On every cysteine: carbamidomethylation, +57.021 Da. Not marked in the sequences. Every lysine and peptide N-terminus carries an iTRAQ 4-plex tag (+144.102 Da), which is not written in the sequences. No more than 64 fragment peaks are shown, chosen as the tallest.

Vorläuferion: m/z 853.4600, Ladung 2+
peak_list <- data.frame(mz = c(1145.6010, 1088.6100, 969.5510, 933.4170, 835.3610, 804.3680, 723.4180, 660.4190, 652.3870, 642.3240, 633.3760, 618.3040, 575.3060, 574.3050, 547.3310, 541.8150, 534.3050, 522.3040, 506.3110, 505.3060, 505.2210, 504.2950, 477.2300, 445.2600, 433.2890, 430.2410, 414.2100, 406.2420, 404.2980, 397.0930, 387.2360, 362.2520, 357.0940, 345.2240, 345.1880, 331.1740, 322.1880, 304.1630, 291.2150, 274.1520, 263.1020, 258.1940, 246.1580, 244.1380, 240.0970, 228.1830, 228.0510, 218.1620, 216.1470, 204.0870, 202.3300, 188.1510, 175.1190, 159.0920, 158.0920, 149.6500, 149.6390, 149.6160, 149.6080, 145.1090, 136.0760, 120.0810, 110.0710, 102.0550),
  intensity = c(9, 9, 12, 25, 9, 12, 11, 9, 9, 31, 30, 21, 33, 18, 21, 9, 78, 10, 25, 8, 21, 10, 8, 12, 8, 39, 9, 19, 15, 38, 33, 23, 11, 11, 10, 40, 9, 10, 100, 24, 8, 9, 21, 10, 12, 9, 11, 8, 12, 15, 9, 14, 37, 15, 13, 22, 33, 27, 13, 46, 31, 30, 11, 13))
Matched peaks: {"y1 +K": 291.22, "y2 +A": 362.25, "y3 +A": 433.29, "y4 +N": 547.33, "y5 +I": 660.42, "y9": 1088.61, "b1 +A": 216.15, "b2 +E": 345.19, "b3 +C": 505.22, "b4 +L": 618.30, "b6 +AD": 804.37, "b7 +E": 933.42, "y2-NH3": 345.22, "a1": 188.15, "a3": 477.23, "imm. E": 102.06, "cleaved tag": 145.11}
Best candidate: AECLADELINAAK - very likely
PTMs: only the fixed ones | Mass error: +5.5 ppm | Share of listed intensity explained: 29% | Backbone bonds with an ion: 11 of 12 | From protein: Small ribosomal subunit protein uS7 (Rps5, P97461) | Protein's organism: Mus musculus | Precursor neutral mass: 1704.905 Da | Peptide ends: one end was not made by the enzyme

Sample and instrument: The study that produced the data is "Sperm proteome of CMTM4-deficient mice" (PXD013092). The sample is from Mus musculus. The proteins were cleaved with trypsin. The instrument in this experiment was Q Exactive.